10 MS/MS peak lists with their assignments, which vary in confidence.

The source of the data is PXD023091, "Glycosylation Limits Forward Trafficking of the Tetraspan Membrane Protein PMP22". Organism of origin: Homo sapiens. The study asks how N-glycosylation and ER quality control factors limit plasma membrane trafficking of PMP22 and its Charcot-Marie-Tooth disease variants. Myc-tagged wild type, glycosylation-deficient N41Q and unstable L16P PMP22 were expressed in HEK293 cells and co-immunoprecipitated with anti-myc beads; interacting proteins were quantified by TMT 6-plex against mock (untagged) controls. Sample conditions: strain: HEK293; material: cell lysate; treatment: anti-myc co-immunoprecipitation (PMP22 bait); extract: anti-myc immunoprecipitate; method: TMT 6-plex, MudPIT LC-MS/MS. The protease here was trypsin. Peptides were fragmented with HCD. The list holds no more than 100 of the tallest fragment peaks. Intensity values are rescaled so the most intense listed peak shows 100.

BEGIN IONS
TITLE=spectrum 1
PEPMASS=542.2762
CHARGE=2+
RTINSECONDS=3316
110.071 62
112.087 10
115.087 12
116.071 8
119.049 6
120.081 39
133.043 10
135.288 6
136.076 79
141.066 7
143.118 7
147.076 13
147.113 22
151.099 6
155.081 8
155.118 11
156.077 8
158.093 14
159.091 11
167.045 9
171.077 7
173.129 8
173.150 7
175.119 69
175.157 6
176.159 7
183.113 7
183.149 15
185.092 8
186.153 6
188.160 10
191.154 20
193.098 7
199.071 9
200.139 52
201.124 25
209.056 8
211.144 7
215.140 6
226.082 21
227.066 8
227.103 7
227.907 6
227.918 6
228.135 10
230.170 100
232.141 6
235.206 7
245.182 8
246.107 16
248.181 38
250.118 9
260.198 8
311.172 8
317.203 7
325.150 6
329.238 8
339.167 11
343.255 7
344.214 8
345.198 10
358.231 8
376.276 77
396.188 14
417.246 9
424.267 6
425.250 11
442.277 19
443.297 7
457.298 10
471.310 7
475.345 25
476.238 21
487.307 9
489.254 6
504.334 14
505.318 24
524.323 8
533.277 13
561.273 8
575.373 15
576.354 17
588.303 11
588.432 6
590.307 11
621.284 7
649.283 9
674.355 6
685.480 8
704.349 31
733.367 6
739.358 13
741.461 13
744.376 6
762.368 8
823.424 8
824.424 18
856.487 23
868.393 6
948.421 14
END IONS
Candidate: (tmt)-DGSC(cam)LFR
Confidence: 90%
Elemental formula: C43[13C]4H75N12[15N]O14S; Calculated mass: 1082.5382 Da; Backbone bonds with an ion: 5 of 6
Fragment assignments: {"112.087": "imm. R-17", "120.081": "imm. F", "133.043": "imm. C(cam)", "158.093": "y1-17", "175.119": "y1", "230.170": "cleaved tag", "317.203": "a1", "345.198": "b1", "489.254": "b3", "533.277": "p-18(2+)", "621.284": "a4", "649.283": "b4", "739.358": "y6", "762.368": "b5"}

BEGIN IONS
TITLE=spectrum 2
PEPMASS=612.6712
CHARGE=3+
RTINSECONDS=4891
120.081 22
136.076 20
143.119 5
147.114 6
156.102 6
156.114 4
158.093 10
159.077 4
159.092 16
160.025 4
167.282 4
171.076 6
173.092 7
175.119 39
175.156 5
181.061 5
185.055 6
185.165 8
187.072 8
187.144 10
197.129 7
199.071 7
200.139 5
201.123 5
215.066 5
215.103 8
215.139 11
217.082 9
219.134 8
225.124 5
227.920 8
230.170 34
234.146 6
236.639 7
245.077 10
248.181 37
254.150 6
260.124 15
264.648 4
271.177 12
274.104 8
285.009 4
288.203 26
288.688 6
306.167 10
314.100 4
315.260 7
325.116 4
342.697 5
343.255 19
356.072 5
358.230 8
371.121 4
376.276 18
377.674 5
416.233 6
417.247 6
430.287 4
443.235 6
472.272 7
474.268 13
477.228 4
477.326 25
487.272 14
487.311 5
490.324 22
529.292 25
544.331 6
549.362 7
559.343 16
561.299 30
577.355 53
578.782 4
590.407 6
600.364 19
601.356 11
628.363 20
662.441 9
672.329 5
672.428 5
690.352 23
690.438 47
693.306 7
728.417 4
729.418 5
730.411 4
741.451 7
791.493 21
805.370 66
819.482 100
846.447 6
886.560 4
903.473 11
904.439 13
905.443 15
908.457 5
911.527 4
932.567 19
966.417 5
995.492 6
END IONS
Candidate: (tmt)-LFSLELVDESGEIR
Confidence: 99%
Elemental formula: C79[13C]4H135N18[15N]O27; Calculated mass: 1834.9879 Da; Backbone bonds with an ion: 12 of 13
Fragment assignments: {"120.081": "imm. F", "158.093": "y1-17", "159.077": "int GE-28", "175.119": "y1", "187.072": "int GE", "199.071": "int ES-18", "201.123": "int SL", "215.103": "int VD", "217.082": "int ES", "230.170": "cleaved tag", "245.077": "int DE", "271.177": "y2-17", "274.104": "int ESG", "288.203": "y2", "315.260": "a1", "343.255": "b1", "417.247": "y3", "474.268": "y4", "490.324": "b2", "549.362": "a3", "559.343": "b3-18", "561.299": "y5", "577.355": "b3", "662.441": "a4", "672.329": "y6-18", "672.428": "b4-18", "690.438": "b4", "791.493": "a5", "805.370": "y7", "819.482": "b5", "904.439": "y8", "905.443": "y8+i", "932.567": "b6"}

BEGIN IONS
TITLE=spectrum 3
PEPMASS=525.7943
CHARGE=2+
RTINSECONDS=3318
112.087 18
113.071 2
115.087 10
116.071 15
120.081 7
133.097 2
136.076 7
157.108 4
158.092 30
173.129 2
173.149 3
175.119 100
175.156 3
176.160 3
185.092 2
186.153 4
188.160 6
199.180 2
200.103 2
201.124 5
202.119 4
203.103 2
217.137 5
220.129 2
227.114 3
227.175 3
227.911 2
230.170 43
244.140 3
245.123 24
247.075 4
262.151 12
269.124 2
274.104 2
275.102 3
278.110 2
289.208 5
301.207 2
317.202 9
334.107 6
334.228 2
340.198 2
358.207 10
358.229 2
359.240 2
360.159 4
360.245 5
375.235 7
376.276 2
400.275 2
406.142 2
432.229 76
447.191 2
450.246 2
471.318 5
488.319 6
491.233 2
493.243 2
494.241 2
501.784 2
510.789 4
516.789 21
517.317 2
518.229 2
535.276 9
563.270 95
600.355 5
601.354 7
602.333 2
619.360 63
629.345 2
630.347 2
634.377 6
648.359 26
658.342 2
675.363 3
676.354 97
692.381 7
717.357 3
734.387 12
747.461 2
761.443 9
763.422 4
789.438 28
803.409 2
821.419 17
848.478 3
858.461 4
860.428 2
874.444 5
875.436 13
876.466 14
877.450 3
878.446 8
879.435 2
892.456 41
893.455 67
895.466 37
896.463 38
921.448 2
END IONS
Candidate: (tmt)-SDMLLSR
Confidence: 99%
Elemental formula: C41[13C]4H80N11[15N]O14S; Calculated mass: 1049.5742 Da; Backbone bonds with an ion: 6 of 6
Fragment assignments: {"112.087": "imm. R-17", "157.108": "y1-18", "158.092": "y1-17", "173.129": "int LS-28", "175.119": "y1", "199.180": "int LL-28", "201.124": "int LS", "227.175": "int LL", "230.170": "cleaved tag", "244.140": "y2-18", "245.123": "y2-17", "247.075": "int DM", "262.151": "y2", "289.208": "a1", "317.202": "b1", "358.207": "y3-17", "360.159": "int DML", "375.235": "y3", "432.229": "b2", "488.319": "y4", "516.789": "p-18(2+)", "535.276": "a3", "563.270": "b3", "601.354": "y5-18", "602.333": "y5-17", "619.360": "y5", "648.359": "a4", "658.342": "b4-18", "676.354": "b4", "717.357": "y6-17", "734.387": "y6", "761.443": "a5", "789.438": "b5", "848.478": "a6", "858.461": "b6-18", "876.466": "b6"}

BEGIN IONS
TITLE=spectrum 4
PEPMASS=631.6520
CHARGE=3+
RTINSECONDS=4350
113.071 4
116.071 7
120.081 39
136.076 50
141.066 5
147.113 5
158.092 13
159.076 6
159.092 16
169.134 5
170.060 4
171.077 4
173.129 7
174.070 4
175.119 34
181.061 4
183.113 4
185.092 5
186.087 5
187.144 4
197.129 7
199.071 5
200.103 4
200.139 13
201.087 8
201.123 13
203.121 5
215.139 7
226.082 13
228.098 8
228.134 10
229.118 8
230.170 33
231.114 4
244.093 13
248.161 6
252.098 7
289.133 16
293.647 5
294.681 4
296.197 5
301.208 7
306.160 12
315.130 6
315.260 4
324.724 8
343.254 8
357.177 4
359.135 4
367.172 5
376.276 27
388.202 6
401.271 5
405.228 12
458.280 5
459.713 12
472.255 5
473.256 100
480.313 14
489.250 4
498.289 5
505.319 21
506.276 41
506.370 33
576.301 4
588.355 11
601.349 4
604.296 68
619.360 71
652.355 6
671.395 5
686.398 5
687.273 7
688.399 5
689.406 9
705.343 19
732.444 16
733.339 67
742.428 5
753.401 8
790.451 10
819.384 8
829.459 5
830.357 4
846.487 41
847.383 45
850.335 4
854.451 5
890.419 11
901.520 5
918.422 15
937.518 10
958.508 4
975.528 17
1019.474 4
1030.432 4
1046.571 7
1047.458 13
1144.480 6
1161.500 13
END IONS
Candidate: (tmt)-AGDMENAENILTVMR
Confidence: 99%
Elemental formula: C75[13C]4H134N21[15N]O27S2; Calculated mass: 1891.9335 Da; Backbone bonds with an ion: 13 of 14
Fragment assignments: {"158.092": "y1-17", "173.129": "int TV-28", "175.119": "y1", "183.113": "int TV-18", "186.087": "int NA", "187.144": "int LT-28", "197.129": "int LT-18", "200.139": "int NI-28", "201.087": "int AE", "201.123": "int TV", "203.121": "int VM-28", "215.139": "int LT", "226.082": "int EN-18", "228.134": "int NI", "230.170": "cleaved tag", "231.114": "int VM", "244.093": "int EN", "289.133": "y2-17", "301.208": "b1", "306.160": "y2", "315.130": "int ENA", "357.177": "int ENI", "388.202": "y3-17", "405.228": "y3", "473.256": "b3", "489.250": "y4-17", "506.276": "y4", "576.301": "a4", "601.349": "y5-18", "604.296": "b4", "619.360": "y5", "705.343": "a5", "732.444": "y6", "733.339": "b5", "819.384": "a6", "829.459": "y7-17", "830.357": "b6-17", "846.487": "y7", "847.383": "b6", "890.419": "a7", "918.422": "b7", "958.508": "y8-17", "975.528": "y8", "1019.474": "a8", "1030.432": "b8-17", "1046.571": "y9", "1047.458": "b8", "1144.480": "b9-17", "1161.500": "b9"}

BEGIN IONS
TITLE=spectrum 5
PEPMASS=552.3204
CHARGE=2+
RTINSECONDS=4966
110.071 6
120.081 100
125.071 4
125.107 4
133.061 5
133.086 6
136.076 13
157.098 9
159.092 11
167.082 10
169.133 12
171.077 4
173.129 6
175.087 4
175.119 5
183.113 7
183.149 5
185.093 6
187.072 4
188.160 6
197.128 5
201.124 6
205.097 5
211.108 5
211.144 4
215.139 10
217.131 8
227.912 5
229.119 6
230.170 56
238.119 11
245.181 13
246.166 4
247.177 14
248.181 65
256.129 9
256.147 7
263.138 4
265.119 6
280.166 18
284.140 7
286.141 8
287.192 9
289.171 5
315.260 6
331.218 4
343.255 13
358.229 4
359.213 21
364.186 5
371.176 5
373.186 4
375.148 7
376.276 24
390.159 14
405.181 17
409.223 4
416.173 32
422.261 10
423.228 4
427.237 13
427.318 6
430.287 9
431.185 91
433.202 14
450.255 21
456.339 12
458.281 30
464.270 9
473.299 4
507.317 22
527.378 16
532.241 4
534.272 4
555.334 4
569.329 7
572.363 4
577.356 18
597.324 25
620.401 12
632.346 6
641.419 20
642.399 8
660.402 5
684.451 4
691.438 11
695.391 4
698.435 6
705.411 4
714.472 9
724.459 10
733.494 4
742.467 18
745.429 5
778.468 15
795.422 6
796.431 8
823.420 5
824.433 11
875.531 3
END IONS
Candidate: (ac)-SVPSALMK(tmt)
Confidence: 90%
Elemental formula: C46[13C]4H87N10[15N]O14S; Calculated mass: 1102.6259 Da; Backbone bonds with an ion: 6 of 7
Fragment assignments: {"201.124": "a2", "211.108": "b2-18", "229.119": "b2", "230.170": "cleaved tag", "376.276": "y1", "507.317": "y2", "569.329": "a6", "597.324": "b6", "620.401": "y3", "691.438": "y4", "778.468": "y5", "875.531": "y6"}

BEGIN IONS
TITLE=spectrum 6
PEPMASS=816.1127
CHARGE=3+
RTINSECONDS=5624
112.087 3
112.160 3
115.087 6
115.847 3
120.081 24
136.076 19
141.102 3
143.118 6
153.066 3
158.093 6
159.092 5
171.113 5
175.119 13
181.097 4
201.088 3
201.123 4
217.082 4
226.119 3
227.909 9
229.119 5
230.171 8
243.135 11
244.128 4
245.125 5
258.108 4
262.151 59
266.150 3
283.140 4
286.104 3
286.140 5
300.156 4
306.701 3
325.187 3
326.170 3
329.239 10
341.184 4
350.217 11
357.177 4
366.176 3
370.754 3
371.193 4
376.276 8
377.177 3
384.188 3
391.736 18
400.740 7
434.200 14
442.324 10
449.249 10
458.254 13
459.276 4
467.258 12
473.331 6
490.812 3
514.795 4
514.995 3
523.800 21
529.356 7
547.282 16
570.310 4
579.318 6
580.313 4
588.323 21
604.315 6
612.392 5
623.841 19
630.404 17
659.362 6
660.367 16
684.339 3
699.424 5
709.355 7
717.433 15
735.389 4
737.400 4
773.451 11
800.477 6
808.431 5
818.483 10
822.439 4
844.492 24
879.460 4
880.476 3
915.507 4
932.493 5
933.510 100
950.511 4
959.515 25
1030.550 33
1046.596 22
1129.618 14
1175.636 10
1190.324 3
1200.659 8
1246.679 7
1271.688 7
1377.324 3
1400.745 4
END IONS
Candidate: (tmt)-VLSTSTDLEAAVADALLLGDSR
Confidence: 99%
Elemental formula: C102[13C]4H181N26[15N]O38; Calculated mass: 2445.3165 Da; Backbone bonds with an ion: 21 of 21
Fragment assignments: {"112.087": "imm. R-17", "143.118": "int AV-28", "158.093": "y1-17", "171.113": "int AV", "175.119": "y1", "201.088": "int EA", "201.123": "int LS", "217.082": "int TD", "229.119": "int DL", "230.171": "cleaved tag", "243.135": "int LE", "245.125": "y2-17", "258.108": "int ADA", "262.151": "y2", "286.140": "int VAD", "300.156": "int DAL", "329.239": "b1", "357.177": "int AVAD", "371.193": "int EAAV", "377.177": "y3", "434.200": "y4", "442.324": "b2", "529.356": "b3", "547.282": "y5", "612.392": "b4-18", "630.404": "b4", "660.367": "y6", "699.424": "b5-18", "717.433": "b5", "773.451": "y7", "800.477": "b6-18", "818.483": "b6", "844.492": "y8", "915.507": "b7-18", "933.510": "b7", "959.515": "y9", "1030.550": "y10", "1046.596": "b8", "1129.618": "y11", "1175.636": "b9", "1200.659": "y12", "1246.679": "b10", "1271.688": "y13", "1400.745": "y14"}

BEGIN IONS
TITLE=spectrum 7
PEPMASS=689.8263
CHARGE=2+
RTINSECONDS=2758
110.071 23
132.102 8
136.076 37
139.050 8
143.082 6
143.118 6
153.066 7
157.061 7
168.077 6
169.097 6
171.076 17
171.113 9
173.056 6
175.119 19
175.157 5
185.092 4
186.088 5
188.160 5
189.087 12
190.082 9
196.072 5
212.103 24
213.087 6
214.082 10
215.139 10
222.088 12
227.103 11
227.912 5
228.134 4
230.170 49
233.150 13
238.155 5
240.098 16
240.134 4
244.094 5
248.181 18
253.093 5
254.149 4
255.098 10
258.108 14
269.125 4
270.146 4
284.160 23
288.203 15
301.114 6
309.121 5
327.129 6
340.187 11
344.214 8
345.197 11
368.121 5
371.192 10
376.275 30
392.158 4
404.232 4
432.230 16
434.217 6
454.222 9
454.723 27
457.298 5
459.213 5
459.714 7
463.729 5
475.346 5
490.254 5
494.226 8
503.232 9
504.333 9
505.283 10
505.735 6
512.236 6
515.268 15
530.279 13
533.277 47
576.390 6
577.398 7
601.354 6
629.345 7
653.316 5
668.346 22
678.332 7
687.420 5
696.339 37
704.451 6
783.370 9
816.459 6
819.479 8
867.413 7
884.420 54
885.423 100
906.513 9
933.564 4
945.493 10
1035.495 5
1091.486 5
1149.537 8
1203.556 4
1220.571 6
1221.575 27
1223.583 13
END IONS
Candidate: unassigned

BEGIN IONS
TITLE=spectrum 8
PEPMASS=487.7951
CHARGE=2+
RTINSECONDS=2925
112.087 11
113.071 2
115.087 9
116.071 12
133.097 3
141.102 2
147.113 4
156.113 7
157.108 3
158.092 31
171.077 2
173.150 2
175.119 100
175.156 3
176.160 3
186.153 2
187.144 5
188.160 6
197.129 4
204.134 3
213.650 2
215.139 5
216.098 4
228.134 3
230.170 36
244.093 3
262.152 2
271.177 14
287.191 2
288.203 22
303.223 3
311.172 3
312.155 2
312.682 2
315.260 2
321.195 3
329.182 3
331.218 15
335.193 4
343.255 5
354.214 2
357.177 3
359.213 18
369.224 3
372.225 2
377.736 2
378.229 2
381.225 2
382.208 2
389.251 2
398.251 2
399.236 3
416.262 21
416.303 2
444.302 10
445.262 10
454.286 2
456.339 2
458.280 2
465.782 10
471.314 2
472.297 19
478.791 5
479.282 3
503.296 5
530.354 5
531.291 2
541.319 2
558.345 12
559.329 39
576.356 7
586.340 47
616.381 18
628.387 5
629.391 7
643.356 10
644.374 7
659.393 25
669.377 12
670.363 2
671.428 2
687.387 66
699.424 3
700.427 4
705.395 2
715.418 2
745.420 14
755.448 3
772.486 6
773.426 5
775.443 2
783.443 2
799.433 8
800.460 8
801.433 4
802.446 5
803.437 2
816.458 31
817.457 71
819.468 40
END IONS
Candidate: (tmt)-LEGGTLR
Confidence: 30%
Competing matches: anything else (confidence 70%)
Fragment assignments: {"112.087": "imm. R-17", "157.108": "y1-18", "158.092": "y1-17", "175.119": "y1", "216.098": "int GGT", "230.170": "cleaved tag", "244.093": "int EGG", "271.177": "y2-17", "288.203": "y2", "315.260": "a1", "329.182": "int GGTL", "343.255": "b1", "372.225": "y3-17", "389.251": "y3", "444.302": "a2", "454.286": "b2-18", "472.297": "b2", "478.791": "p-18(2+)", "479.282": "p-17(2+)", "503.296": "y5", "558.345": "a4", "586.340": "b4", "659.393": "a5", "669.377": "b5-18", "687.387": "b5"}

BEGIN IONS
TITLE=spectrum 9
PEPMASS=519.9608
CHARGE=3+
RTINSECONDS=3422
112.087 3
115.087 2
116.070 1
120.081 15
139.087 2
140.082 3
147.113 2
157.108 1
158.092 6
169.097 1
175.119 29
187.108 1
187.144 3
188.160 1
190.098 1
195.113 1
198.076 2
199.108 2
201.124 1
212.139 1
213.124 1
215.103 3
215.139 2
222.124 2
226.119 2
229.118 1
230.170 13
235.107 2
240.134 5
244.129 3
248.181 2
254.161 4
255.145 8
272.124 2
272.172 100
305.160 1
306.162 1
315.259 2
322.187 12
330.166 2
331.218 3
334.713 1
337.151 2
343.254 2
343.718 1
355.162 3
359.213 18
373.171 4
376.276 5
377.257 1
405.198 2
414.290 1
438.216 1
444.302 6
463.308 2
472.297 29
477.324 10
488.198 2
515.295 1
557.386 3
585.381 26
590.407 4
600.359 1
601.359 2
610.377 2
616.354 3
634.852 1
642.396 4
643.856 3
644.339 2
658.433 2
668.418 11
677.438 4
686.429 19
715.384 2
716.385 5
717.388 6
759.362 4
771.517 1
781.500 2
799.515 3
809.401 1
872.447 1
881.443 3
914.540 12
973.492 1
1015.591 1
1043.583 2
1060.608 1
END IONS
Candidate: (tmt)-LAESREQSPRR
Confidence: 50%
Competing matches: anything else (confidence 50%)
Fragment assignments: {"112.087": "imm. R-17", "157.108": "y1-18", "158.092": "y1-17", "175.119": "y1", "230.170": "cleaved tag", "315.259": "a1", "322.187": "y5(2+)", "331.218": "y2", "343.254": "b1", "414.290": "b2", "515.295": "y4", "1043.583": "b7"}

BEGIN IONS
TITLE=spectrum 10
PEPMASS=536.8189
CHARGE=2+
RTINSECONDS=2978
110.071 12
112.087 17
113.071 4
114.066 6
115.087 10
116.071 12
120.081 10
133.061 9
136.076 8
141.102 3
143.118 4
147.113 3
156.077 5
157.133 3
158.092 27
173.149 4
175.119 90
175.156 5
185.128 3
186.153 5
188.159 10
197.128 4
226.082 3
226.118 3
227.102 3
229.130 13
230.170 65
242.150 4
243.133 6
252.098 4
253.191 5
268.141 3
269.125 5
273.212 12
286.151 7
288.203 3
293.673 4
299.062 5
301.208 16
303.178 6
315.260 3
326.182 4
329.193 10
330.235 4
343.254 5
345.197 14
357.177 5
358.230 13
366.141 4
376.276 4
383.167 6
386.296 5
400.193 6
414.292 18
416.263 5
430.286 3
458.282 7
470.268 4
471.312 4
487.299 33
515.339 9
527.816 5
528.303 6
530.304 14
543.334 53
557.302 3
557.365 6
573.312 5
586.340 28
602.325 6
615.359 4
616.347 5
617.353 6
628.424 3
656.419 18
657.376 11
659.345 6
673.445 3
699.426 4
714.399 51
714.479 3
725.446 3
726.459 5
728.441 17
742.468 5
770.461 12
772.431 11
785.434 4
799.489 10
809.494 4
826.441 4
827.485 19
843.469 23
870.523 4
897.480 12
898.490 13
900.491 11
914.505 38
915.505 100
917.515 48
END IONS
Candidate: (tmt)-DLQAGLAR
Confidence: 95%
Elemental formula: C43[13C]4H82N13[15N]O14; Calculated mass: 1071.6239 Da; Backbone bonds with an ion: 7 of 7
Fragment assignments: {"112.087": "imm. R-17", "158.092": "y1-17", "175.119": "y1", "229.130": "y2-17", "230.170": "cleaved tag", "242.150": "int AGL", "345.197": "b1", "416.263": "y4", "430.286": "a2", "458.282": "b2", "470.268": "y5-17", "487.299": "y5", "527.816": "p-18(2+)", "528.303": "p-17(2+)", "586.340": "b3", "615.359": "y6", "657.376": "b4", "714.399": "b5", "728.441": "y7", "799.489": "a6", "827.485": "b6"}